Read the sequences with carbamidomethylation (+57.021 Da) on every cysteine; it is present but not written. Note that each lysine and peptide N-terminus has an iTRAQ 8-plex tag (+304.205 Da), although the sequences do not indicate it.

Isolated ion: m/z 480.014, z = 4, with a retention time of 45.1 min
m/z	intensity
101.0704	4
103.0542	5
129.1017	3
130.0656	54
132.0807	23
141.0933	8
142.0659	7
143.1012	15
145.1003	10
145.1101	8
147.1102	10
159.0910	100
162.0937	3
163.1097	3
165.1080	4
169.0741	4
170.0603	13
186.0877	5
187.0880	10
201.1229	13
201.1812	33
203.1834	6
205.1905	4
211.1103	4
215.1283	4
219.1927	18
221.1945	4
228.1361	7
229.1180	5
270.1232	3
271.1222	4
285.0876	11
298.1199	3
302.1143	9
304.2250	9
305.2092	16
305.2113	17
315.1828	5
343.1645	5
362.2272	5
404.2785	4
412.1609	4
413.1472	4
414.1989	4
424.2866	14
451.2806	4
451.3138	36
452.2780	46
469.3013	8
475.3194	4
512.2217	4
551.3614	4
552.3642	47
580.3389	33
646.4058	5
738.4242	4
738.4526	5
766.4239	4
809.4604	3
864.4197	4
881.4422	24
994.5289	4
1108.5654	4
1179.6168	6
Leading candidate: FQWDLNAWTK 99%
Chemical formula: C77[13C]14H133N21[15N]2O22
Matched intensity: 53%
Protein match: Transcription intermediary factor 1-beta (Trim28, Q62318)
Organism: Mus musculus
Observed mass: 1916.027 Da
Residues the ladder does not order: none
Peak annotations:
101.0704	4	Imm-Q
103.0542	5	none
129.1017	3	none
130.0656	54	none
132.0807	23	none
141.0933	8	none
142.0659	7	none
143.1012	15	none
145.1003	10	none
145.1101	8	none
147.1102	10	none
159.0910	100	Imm-W
162.0937	3	none
163.1097	3	none
165.1080	4	none
169.0741	4	none
170.0603	13	none
186.0877	5	internal NA
187.0880	10	none
201.1229	13	internal DL-CO
201.1812	33	none
203.1834	6	none
205.1905	4	none
211.1103	4	none
215.1283	4	none
219.1927	18	none
221.1945	4	none
228.1361	7	internal LN
229.1180	5	internal DL
270.1232	3	none
271.1222	4	none
285.0876	11	none
298.1199	3	none
302.1143	9	internal WD
304.2250	9	none
305.2092	16	none
305.2113	17	cleaved tag
315.1828	5	none
343.1645	5	none
362.2272	5	none
404.2785	4	none
412.1609	4	none
413.1472	4	none
414.1989	4	internal DLNA
424.2866	14	a1
451.2806	4	none
451.3138	36	y1
452.2780	46	b1
469.3013	8	none
475.3194	4	none
512.2217	4	none
551.3614	4	none
552.3642	47	y2
580.3389	33	b2
646.4058	5	none
738.4242	4	a3
738.4526	5	y3
766.4239	4	b3
809.4604	3	none
864.4197	4	b4-NH3
881.4422	24	b4
994.5289	4	b5
1108.5654	4	b6
1179.6168	6	b7

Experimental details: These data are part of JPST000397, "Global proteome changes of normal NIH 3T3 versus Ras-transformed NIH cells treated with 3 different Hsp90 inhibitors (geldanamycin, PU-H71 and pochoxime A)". This one is from Mus musculus. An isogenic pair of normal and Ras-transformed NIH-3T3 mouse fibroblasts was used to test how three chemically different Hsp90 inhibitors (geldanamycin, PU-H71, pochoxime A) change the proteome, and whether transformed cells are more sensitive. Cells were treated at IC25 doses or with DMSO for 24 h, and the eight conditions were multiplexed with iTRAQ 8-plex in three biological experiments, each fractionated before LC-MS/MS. Experimental condition: material: cultured fibroblast cells; time: 24 h treatment; medium: DMEM with 10% fetal bovine serum; mixed in run: normal NIH-3T3 and Ras-transformed NIH-3T3 cells treated with vehicle (DMSO), geldanamycin, PU-H71 or pochoxime A. Protease for the digest: trypsin. The instrument in this experiment was TripleTOF 5600.